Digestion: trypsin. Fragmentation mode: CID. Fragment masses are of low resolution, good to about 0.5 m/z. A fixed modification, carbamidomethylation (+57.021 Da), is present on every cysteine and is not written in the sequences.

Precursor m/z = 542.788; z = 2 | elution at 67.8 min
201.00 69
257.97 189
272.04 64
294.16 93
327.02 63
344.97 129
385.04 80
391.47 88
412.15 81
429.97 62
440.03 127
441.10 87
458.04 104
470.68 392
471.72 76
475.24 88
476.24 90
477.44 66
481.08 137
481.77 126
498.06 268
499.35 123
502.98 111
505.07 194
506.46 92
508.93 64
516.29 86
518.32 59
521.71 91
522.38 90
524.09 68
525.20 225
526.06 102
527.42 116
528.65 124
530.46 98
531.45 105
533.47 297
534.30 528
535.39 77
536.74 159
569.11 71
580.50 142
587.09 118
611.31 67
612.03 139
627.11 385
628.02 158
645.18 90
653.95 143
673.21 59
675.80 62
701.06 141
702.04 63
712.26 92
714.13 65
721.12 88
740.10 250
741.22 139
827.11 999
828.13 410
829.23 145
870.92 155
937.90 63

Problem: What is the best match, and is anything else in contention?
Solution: SGISLEGFFK (confidence 0.99)

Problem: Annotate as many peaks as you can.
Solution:
- y7, 827.11
- y7 isotope, 828.13
- y8^2, 470.68
- y5, 627.11
- precursor-H2O^2, 533.47
- y4, 498.06
- y6, 740.10
- b3, 257.97
- y5 isotope, 628.02
- y6 isotope, 741.22
- y4-NH3, 481.08
- b4, 344.97
- b5-H2O, 440.03
- b6, 587.09
- b5, 458.04
- y3, 441.10
- b6-H2O, 569.11
- b4-H2O, 327.02

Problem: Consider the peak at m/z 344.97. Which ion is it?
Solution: For m/z 344.97, the assignment is b4: the first 4 residues (SGIS), charge 1+.

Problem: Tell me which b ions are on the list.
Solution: b3, b4, b5 and b6.